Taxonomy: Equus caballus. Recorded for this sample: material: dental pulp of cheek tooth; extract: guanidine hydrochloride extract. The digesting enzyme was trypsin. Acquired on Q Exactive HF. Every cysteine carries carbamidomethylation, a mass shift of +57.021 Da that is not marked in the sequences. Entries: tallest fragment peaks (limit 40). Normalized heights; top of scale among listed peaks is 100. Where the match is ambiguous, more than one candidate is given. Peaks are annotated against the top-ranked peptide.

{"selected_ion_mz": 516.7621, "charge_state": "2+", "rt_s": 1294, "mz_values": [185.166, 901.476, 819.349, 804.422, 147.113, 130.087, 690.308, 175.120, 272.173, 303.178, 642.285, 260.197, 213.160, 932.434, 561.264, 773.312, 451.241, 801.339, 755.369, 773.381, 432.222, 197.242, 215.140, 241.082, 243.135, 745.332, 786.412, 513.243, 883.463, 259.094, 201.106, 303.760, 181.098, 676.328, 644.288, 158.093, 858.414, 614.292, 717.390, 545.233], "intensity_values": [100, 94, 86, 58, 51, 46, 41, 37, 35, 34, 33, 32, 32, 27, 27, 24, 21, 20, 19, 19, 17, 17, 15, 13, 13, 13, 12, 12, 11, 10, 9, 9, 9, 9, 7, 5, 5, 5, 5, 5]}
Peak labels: y1 (147.113), y2 (260.197), y6 (717.390), y7 (804.422), y8 (901.476), y8^2+ (451.241), b6 (644.288), y1-NH3 (130.087), y7-H2O (786.412), y8-H2O (883.463), a2 (201.106), int(PSGRD) (513.243), int(PSGRDE) (642.285)
Potential peptides: {"MPSGRDELK": 0.99}
Modifications: none | Matched intensity: 38% | Cleavages seen: 6 of 8 | Measured neutral mass: 1031.510 Da
Likely co-fragmented peptide: VLEEEEQR, 2+, precursor 516.26. Ions: y1 (175.120), b2 (213.160), y2 (303.178), y3 (432.222), y4 (561.264), y5 (690.308), y6 (819.349), y7 (932.434)